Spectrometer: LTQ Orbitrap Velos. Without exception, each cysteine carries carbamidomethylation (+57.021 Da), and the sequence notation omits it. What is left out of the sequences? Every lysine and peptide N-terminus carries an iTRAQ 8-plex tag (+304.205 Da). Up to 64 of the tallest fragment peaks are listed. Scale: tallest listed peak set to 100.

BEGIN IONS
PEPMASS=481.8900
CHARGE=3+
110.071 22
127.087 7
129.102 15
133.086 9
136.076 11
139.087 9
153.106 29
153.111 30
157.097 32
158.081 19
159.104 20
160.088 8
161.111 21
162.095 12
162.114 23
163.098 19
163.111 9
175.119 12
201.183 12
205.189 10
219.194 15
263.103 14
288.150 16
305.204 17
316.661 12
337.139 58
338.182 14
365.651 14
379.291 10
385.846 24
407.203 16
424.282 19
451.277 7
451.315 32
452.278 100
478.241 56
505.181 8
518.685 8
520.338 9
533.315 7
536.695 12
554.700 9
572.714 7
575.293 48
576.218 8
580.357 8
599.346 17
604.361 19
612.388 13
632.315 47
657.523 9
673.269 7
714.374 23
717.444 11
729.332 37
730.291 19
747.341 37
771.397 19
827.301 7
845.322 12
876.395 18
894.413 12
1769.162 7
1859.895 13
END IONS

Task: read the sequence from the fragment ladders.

The precursor, m/z 481.8900 with charge state 3+, has neutral mass 1442.648 Da.

y series read C-terminus first; origin at water plus a proton (19.018):
y1 175.119: +156.101 = R
y2 338.182: +163.063 = Y
y3 505.181: +166.999 = S(+79.97)
y4 576.218: +71.037 = A
y5 673.269: +97.051 = P
y6 730.291: +57.022 = G
y7 845.322: +115.031 = D
Step from the last y ion to MH+: 598.33 = a mass that would fit F + F, after taking off the terminal +304.21

b fragments, read from the N-terminus, starting with one proton (1.007):
b1 452.278: +451.271 = F with the terminal +304.21
b2 599.346: +147.068 = F
b3 714.374: +115.028 = D
b4 771.397: +57.023 = G

Match: FFDGPAS(+79.97)YR, calculated mass 1442.654 Da.

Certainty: very high
Ion assignments:
Y immonium: 136.076
y1: 175.119
internal FD: 263.103
y5-H3PO4++: 288.150
y6-H3PO4++: 316.661
y5++: 337.139
y2: 338.182
y6++: 365.651
y3-H3PO4: 407.203
a1: 424.282
b1: 452.278
y4-H3PO4: 478.241
y3: 505.181
y5-H3PO4: 575.293
y4: 576.218
b2: 599.346
y6-H3PO4: 632.315
y5: 673.269
b3: 714.374
y6: 730.291
y7-H3PO4: 747.341
b4: 771.397
y7-H2O: 827.301
y7: 845.322
y8-H3PO4: 894.413